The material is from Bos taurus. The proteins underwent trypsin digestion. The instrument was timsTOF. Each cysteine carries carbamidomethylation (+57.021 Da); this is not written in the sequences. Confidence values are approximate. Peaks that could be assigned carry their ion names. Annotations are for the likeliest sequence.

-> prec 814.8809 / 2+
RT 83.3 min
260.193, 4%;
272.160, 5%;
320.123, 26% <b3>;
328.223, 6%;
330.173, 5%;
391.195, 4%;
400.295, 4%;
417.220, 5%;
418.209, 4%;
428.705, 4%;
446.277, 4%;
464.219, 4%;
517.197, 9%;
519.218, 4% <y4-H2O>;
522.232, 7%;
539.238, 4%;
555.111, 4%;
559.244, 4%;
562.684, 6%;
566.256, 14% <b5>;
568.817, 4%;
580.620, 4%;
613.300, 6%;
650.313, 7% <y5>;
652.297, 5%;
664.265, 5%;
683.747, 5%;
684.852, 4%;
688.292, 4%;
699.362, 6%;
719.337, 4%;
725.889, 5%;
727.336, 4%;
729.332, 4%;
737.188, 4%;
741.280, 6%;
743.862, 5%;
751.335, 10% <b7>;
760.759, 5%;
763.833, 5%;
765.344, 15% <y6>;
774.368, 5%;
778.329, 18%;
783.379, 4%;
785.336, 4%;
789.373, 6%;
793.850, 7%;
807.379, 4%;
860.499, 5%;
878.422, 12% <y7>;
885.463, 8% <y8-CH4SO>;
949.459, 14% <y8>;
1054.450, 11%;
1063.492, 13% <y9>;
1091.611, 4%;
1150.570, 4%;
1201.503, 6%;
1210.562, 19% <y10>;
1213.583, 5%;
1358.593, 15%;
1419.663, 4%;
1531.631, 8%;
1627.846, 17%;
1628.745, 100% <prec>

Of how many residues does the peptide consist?
Length: 14 residues.

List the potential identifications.
GFDVFNALDLM[Oxidation]ENK
Chance of being right: 0.99

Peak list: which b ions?
b3, b5 and b7.

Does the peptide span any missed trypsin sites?
Missed sites: 0.

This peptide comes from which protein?
Glycylpeptide N-tetradecanoyltransferase 1 (NMT1, P31717), residues 446 to 459 (not unique: other genes encoding it, 3).

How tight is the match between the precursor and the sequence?
Since the calculated m/z is 814.8849, the error works out to -4.9 ppm.